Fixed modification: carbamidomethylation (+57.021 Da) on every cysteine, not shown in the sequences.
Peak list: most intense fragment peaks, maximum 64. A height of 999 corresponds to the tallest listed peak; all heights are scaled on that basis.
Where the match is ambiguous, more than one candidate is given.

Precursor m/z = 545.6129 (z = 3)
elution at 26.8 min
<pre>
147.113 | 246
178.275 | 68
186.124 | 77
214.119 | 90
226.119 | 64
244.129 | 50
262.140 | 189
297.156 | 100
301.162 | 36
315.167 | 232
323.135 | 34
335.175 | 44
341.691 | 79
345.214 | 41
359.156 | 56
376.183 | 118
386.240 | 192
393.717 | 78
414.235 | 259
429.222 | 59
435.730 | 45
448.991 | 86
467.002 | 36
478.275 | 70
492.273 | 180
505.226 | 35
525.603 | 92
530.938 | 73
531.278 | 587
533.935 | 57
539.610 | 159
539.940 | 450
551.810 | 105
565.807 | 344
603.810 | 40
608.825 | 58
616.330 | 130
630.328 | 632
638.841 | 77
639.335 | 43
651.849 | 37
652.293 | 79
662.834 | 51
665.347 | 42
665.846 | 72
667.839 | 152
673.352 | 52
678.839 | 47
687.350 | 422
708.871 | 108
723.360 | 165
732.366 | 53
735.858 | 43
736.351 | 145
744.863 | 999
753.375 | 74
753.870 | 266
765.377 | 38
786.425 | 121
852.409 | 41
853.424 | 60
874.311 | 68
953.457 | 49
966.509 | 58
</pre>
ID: (+43.01)-TRGAPRTSLFENDK
Certainty: 0.80
Also possible: none
Observed mass: 1633.817 Da
Assigned peaks:
<pre>
147.113 | 246 "y1"
178.275 | 68 "?"
186.124 | 77 "?"
214.119 | 90 "?"
226.119 | 64 "internal GAP"
244.129 | 50 "y2-H2O"
262.140 | 189 "y2"
297.156 | 100 "?"
301.162 | 36 "b2"
315.167 | 232 "?"
323.135 | 34 "?"
335.175 | 44 "?"
341.691 | 79 "b6 2+"
345.214 | 41 "?"
359.156 | 56 "y3-NH3"
376.183 | 118 "y3"
386.240 | 192 "?"
393.717 | 78 "?"
414.235 | 259 "?"
429.222 | 59 "b4"
435.730 | 45 "b8 2+"
448.991 | 86 "?"
467.002 | 36 "?"
478.275 | 70 "?"
492.273 | 180 "b9 2+"
505.226 | 35 "y4"
525.603 | 92 "?"
530.938 | 73 "?"
531.278 | 587 "?"
533.935 | 57 "?"
539.610 | 159 "parent-H2O 3+"
539.940 | 450 "parent-NH3 3+"
551.810 | 105 "?"
565.807 | 344 "b10 2+"
603.810 | 40 "y10 2+"
608.825 | 58 "?"
616.330 | 130 "?"
630.328 | 632 "b11 2+"
638.841 | 77 "?"
639.335 | 43 "?"
651.849 | 37 "?"
652.293 | 79 "y5"
662.834 | 51 "?"
665.347 | 42 "b6-NH3"
665.846 | 72 "?"
667.839 | 152 "y12 2+"
673.352 | 52 "?"
678.839 | 47 "b12-NH3 2+"
687.350 | 422 "b12 2+"
708.871 | 108 "?"
723.360 | 165 "?"
732.366 | 53 "?"
735.858 | 43 "b13-H2O 2+"
736.351 | 145 "b13-NH3 2+"
744.863 | 999 "b13 2+"
753.375 | 74 "?"
753.870 | 266 "?"
765.377 | 38 "y6"
786.425 | 121 "?"
852.409 | 41 "y7"
853.424 | 60 "b8-NH3"
874.311 | 68 "?"
953.457 | 49 "y8"
966.509 | 58 "b9-NH3"
</pre>

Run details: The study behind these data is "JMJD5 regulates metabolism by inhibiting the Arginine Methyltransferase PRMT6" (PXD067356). Species listed for the study: Homo sapiens and Mus musculus. PAC digest on HILIC beads (KingFisher) with trypsin; nanoLC on 25 cm Aurora C18 column, 70 min gradient; Orbitrap Fusion Lumos, DIA mode (45 windows). Sample conditions: genotype: JMJD5 catalytically dead mutant. enzyme=trypsin. Acquisition details: instrument Orbitrap Fusion Lumos, fragmentation HCD.